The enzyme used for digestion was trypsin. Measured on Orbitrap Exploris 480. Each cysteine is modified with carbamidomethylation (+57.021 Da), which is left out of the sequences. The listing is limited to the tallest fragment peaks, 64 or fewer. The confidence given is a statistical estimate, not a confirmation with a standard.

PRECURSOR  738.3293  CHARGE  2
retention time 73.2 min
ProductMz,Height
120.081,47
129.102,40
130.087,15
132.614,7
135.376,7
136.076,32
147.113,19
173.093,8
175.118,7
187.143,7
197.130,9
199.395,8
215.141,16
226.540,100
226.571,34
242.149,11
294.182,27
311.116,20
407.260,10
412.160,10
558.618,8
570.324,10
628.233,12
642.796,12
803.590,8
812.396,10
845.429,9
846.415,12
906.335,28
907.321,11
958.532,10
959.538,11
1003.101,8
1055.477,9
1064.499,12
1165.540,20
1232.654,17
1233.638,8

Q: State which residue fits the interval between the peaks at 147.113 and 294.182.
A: Spacing 147.069 -> phenylalanine (F), residue mass 147.068.

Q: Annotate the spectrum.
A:
120.081 F immonium
129.102 y1-H2O
130.087 y1-NH3
136.076 Y immonium
147.113 y1
294.182 y2
311.116 b2
407.260 y3
412.160 b3
570.324 y4
628.233 b5
642.796 y10-H2O++
906.335 b7
1064.499 y8
1165.540 y9

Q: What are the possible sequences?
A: [+42.0106]-MHTSEYDYLFK
How sure: very high, 99%